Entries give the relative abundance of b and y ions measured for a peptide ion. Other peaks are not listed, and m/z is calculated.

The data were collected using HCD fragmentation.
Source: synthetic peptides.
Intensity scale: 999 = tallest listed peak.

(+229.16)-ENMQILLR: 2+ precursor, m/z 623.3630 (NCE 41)
175.119; 729 y1
288.203; 100 y2
359.213; 170 b1
401.287; 70 y3
473.256; 460 b2
514.371; 60 y4
604.296; 350 b3
732.355; 999 b4
773.470; 70 y6
845.439; 420 b5
887.513; 200 y7
958.523; 140 b6

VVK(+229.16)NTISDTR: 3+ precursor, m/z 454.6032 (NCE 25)
175.119; 50 y1
199.144; 220 b2
276.167; 480 y2
278.705; 100 b3^2+
296.158; 10 y5^2+
335.726; 50 b4^2+
386.250; 220 b5^2+
391.194; 40 y3
403.704; 10 y7^2+
442.792; 20 b6^2+
478.226; 609 y4
556.402; 150 b3
582.333; 999 y8^2+
591.310; 619 y5
631.867; 100 y9^2+
670.445; 50 b4
692.357; 130 y6
771.493; 40 b5
806.400; 140 y7

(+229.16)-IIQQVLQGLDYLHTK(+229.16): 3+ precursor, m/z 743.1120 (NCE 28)
307.695; 619 y3^2+
343.254; 130 b1
364.237; 190 y4^2+
376.276; 410 y1
445.768; 320 y5^2+
456.338; 110 b2
477.323; 869 y2
503.282; 110 y6^2+
584.397; 150 b3
588.335; 210 y8^2+
614.382; 999 y3
652.364; 140 y9^2+
708.906; 110 y10^2+
712.456; 400 b4
727.466; 290 y4
811.524; 430 b5
876.006; 220 b13^2+
890.530; 180 y5
924.608; 430 b6
926.530; 120 b14^2+
1005.557; 220 y6
1052.667; 230 b7
1109.688; 160 b8
1175.662; 200 y8
1337.799; 280 b10
1500.862; 80 b11
1613.946; 140 b12

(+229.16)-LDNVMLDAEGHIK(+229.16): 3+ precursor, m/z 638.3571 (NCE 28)
313.713; 470 y3^2+
342.224; 529 y4^2+
376.276; 999 y1
406.745; 180 y5^2+
442.264; 529 y6^2+
489.360; 749 y2
499.777; 120 y7^2+
556.319; 60 y8^2+
572.324; 100 b3
621.839; 60 y9^2+
626.419; 220 y3
671.393; 569 b4
683.440; 400 y4
712.856; 559 b11^2+
728.395; 70 y11^2+
769.398; 340 b12^2+
785.908; 50 y12^2+
802.433; 350 b5
812.483; 140 y5
883.520; 90 y6
915.517; 110 b6
998.547; 110 y7
1030.544; 330 b7
1101.581; 130 b8
1230.624; 210 b9
1242.671; 40 y9
1287.645; 220 b10

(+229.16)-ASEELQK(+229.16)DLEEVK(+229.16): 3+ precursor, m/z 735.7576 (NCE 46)
301.207; 579 b1
376.276; 749 y1
388.239; 340 b2
475.344; 390 y2
517.282; 589 b3
604.387; 220 y3
622.866; 50 b7^2+
646.325; 999 b4
659.903; 20 y7^2+
680.380; 360 b8^2+
723.932; 10 y8^2+
733.429; 130 y4
736.922; 40 b9^2+
759.409; 320 b5
780.474; 10 y9^2+
801.443; 80 b10^2+
846.513; 160 y5
865.964; 30 b11^2+
887.467; 240 b6
915.498; 10 b12^2+
961.540; 90 y6
1359.752; 20 b8

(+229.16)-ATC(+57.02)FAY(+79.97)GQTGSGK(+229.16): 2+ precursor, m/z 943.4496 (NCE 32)
301.207; 839 b1
376.276; 729 y1
402.255; 569 b2
433.297; 679 y2
520.329; 380 y3
562.286; 549 b3
577.351; 699 y4
678.398; 619 y5
709.354; 649 b4
780.391; 599 b5
806.457; 190 y6
863.478; 999 y7
1023.421; 480 b6
1080.442; 100 b7
1106.508; 400 y8
1177.545; 380 y9
1208.501; 250 b8
1309.549; 100 b9
1324.614; 230 y10
1585.692; 250 y12

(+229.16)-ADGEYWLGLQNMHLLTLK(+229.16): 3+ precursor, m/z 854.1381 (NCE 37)
301.207; 70 b1
376.276; 589 y1
416.234; 240 b2
477.321; 150 y6^2+
489.360; 400 y2
590.407; 679 y3
602.298; 310 b4
663.892; 30 y9^2+
703.492; 999 y4
748.945; 50 y11^2+
765.362; 689 b5
816.576; 659 y5
872.919; 170 b13^2+
929.461; 90 b14^2+
951.441; 599 b6
953.635; 250 y6
986.003; 40 b15^2+
1036.527; 40 b16^2+
1064.525; 390 b7
1084.675; 80 y7
1121.547; 569 b8
1198.718; 60 y8
1234.631; 260 b9
1326.776; 30 y9
1362.689; 90 b10
1476.732; 150 b11
1496.882; 50 y11
1607.773; 120 b12